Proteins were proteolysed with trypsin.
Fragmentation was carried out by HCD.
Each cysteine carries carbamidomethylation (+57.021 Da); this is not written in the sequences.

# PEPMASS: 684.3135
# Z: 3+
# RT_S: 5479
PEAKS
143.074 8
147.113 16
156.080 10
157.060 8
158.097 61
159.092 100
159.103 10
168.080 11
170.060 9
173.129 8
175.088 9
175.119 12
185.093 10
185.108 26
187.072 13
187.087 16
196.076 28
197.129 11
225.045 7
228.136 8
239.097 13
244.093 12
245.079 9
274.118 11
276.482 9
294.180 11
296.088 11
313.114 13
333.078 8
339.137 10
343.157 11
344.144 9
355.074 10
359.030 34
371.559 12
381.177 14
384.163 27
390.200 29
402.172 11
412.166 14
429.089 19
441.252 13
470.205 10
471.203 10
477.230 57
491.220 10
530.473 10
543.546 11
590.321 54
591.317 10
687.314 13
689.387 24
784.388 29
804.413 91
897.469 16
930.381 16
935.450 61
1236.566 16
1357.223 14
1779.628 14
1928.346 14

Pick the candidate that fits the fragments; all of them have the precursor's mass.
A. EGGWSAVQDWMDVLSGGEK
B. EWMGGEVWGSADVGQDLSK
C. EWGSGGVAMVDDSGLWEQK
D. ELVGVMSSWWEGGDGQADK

Choice A, EGGWSAVQDWMDVLSGGEK. Count of matched b and y ions: 12 for A, 2 for B, 1 for C and 1 for D.

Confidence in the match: almost certain, 99%
Fragment assignments: 147.11 = y1, 390.20 = y4, 477.23 = y5, 590.32 = y6, 689.39 = y7, 804.41 = y8, 935.45 = y9, 1236.57 = y11, 187.07 = b2, 244.09 = b3, 687.31 = b7, 930.38 = b9, 187.09 = y4-NH3++, 412.17 = b4-H2O, 228.14 = internal-VQ, 274.12 = internal-WS, 159.09 = immonium W